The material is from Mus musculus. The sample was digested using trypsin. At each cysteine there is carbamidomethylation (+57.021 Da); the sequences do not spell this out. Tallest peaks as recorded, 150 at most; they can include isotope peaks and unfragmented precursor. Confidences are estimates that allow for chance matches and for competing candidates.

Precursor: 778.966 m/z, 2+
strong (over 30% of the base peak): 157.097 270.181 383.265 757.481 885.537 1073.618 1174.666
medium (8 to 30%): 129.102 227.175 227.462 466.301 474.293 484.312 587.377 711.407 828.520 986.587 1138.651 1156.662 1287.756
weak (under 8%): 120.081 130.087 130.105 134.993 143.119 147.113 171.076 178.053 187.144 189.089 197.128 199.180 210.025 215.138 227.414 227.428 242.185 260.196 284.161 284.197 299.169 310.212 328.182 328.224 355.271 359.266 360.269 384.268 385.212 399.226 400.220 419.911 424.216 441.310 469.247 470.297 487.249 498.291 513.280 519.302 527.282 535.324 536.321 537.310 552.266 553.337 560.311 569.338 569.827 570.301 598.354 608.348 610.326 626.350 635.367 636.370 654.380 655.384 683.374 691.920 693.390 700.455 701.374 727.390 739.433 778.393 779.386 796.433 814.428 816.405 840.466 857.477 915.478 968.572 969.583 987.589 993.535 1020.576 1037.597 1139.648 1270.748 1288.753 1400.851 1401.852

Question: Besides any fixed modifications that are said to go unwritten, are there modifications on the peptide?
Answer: Yes: carbamylation on the N-terminus.

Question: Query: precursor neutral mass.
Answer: First m/z − 1.00728, then × 2: 1555.917 Da.

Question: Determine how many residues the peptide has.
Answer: The peptide has 15 residues.

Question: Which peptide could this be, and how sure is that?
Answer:
  [Carbamyl]-LLLTSTGAGIIDVIK, 90%

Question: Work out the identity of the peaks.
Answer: 129.102 -> a1, 130.087 -> y1-NH3, 130.105 -> a1 iso1, 147.113 -> y1, 157.097 -> b1, 187.144 -> internal-LT-CO, 197.128 -> internal-LT-H2O, 199.180 -> internal-LL-CO, 215.138 -> internal-LT, 227.175 -> internal-LL, 242.185 -> a2, 260.196 -> y2, 270.181 -> b2, 284.197 -> internal-GII, 299.169 -> internal-GAGI, 310.212 -> internal-LLT-H2O, 328.224 -> internal-LLT, 355.271 -> a3, 359.266 -> y3, 360.269 -> y3 iso1, 383.265 -> b3, 384.268 -> b3 iso1, 399.226 -> internal-GIID, 466.301 -> b4-H2O, 474.293 -> y4, 484.312 -> b4, 537.310 -> y11++, 553.337 -> b5-H2O, 587.377 -> y5, 635.367 -> y13-H2O++, 654.380 -> b6-H2O, 655.384 -> b6-H2O iso1, 691.920 -> y14-H2O++, 700.455 -> y6, 711.407 -> b7-H2O, 757.481 -> y7, 828.520 -> y8, 857.477 -> b9, 885.537 -> y9, 968.572 -> y10-H2O, 969.583 -> y10-H2O iso1, 986.587 -> y10, 987.589 -> y10 iso1, 1073.618 -> y11, 1156.662 -> y12-H2O, 1174.666 -> y12, 1287.756 -> y13, 1288.753 -> y13 iso1, 1400.851 -> y14, 1401.852 -> y14 iso1